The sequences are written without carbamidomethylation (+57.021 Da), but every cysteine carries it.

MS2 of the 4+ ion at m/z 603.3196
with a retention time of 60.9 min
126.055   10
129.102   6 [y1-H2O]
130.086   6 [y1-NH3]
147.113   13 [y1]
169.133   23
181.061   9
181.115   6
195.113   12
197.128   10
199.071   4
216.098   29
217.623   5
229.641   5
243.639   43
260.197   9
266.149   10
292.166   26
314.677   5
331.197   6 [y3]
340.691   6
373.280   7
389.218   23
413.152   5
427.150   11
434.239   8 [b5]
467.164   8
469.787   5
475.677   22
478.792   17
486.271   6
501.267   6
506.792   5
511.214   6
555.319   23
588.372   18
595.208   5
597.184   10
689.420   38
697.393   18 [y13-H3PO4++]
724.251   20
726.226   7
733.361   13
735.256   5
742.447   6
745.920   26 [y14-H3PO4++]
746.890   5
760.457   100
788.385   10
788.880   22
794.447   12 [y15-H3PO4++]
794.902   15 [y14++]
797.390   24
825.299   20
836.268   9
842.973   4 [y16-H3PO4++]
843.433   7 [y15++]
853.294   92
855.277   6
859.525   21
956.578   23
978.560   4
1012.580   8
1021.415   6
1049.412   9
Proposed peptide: AAPPPPPPPPPLESSPRVKS[+79.9663]PSK, 0.40; else AAPPPPPPPPPLESS[+79.9663]PRVKSPSK, 0.25; else AAPPPPPPPPPLES[+79.9663]SPRVKSPSK, 0.20; else other, 0.15
The doubt is over which residue is modified.

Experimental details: The peptides result from digestion with trypsin. How were the spectra acquired? On Orbitrap Exploris 480, using HCD.